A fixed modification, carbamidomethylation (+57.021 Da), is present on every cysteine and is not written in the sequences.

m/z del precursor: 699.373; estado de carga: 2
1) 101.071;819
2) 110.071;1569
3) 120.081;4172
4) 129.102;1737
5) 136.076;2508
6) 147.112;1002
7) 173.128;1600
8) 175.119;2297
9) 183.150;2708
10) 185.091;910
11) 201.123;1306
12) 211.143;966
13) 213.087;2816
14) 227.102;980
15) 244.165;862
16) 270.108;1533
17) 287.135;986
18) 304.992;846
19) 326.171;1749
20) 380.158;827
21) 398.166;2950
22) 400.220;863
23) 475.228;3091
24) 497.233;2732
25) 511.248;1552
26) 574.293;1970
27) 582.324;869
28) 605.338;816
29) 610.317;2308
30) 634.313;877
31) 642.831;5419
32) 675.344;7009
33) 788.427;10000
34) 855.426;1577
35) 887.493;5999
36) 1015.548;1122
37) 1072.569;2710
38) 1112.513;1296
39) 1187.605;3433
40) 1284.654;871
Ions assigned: y1 175.119, y4 475.228, y5 574.293, y6 675.344, y7 788.427, y8 887.493, y9 1015.548, y10 1072.569, y11 1187.605, y12 1284.654, y12++ 642.831, b2 211.143, b3 326.171, b5 511.248, b6 610.317, y2-NH3 287.135, y12-NH3++ 634.313, a2 183.150, a6 582.324, TV-CO internal 173.128, PD-CO internal 185.091, TV internal 201.123, PD internal 213.087, PDG internal 270.108, PDGQ internal 398.166, PDGQV internal 497.233, immonium Q 101.071
Peptide call: LPDGQVITVGNER
How sure: firm, 99%
Monoisotopic mass: 1396.7310 Da; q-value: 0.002; Precursor neutral mass: 1396.731 Da; Peptide ends: one end was not made by the enzyme; Order taken from the database: G10-E12

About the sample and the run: The enzyme used for digestion was trypsin. Recorded with HCD fragmentation (instrument: Q Exactive HF-X).